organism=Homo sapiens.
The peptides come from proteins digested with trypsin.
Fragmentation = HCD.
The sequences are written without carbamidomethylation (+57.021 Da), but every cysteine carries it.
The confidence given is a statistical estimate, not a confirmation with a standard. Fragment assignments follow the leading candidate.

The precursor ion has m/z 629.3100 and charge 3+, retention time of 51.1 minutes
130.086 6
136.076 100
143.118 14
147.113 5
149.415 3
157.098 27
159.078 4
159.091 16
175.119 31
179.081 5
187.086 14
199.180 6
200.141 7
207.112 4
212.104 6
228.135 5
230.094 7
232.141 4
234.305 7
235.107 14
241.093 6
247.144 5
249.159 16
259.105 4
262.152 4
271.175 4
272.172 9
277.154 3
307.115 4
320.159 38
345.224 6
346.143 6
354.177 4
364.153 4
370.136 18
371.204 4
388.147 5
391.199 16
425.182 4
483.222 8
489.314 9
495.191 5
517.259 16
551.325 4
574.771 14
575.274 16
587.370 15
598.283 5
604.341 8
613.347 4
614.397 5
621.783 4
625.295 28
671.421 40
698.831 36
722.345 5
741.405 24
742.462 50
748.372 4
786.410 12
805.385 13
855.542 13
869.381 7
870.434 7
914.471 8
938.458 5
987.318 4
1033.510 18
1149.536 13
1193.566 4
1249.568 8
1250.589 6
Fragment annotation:
  175.119 y1 +R
  262.152 y2 +S
  489.314 y4 +KV
  604.341 y5 +D
  741.405 y6 +H
  371.204 y6(2+)
  870.434 y7 +E
  1033.510 y8 +Y
  517.259 y8(2+)
  574.771 y9(2+) +D
  1249.568 y10 +T
  625.295 y10(2+)
  698.831 y11(2+) +F
  748.372 y12(2+) +V
  157.098 b1 +[+43.0058]-L
  320.159 b2 +Y
  391.199 b3 +A
  207.112 internal YA-CO
  235.107 internal YA
  247.144 internal VF
  346.143 internal FTD-H2O
  364.153 internal FTD
  136.076 immonium Y
  575.274 y9(2+) iso1
Likeliest peptide: [+43.0058]-LYAVFTDYEHDKVSR
Chance of being right: 99%
Alternative assignments: nothing close
Formula: C85H124N22O27
Matched intensity: 51%
Backbone bonds with an ion: 13 of 14
Protein: Polyribonucleotide nucleotidyltransferase 1, mitochondrial (PNPT1, Q8TCS8)
Protein's organism: Homo sapiens
Stretches of unproven order: K12-V13